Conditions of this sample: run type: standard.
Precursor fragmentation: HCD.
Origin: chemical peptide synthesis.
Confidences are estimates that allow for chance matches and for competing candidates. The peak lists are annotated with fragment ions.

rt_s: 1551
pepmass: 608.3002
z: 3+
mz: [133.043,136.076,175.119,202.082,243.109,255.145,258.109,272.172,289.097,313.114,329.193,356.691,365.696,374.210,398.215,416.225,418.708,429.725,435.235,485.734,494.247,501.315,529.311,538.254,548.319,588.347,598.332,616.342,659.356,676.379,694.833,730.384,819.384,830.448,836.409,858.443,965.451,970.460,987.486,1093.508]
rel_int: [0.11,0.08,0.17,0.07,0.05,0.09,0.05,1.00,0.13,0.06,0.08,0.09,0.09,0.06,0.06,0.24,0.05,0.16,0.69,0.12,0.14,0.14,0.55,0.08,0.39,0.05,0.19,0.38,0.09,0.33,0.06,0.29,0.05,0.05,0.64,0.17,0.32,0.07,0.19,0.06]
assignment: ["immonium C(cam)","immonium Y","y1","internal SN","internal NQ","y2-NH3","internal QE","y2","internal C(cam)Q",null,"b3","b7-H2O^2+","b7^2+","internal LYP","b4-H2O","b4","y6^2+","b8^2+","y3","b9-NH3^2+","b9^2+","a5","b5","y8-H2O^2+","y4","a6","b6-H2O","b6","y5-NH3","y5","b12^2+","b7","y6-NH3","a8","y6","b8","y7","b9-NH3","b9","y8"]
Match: RTASLSNQEC(cam)QLYPR 0.99
Modifications: carbamidomethylation on C10 | Calculated monoisotopic mass: 1821.8792 Da | Precursor error: -0.2 ppm | Backbone bonds with an ion: 12 of 14 | Precursor neutral mass: 1821.879 Da | Order taken from the database: R1-A3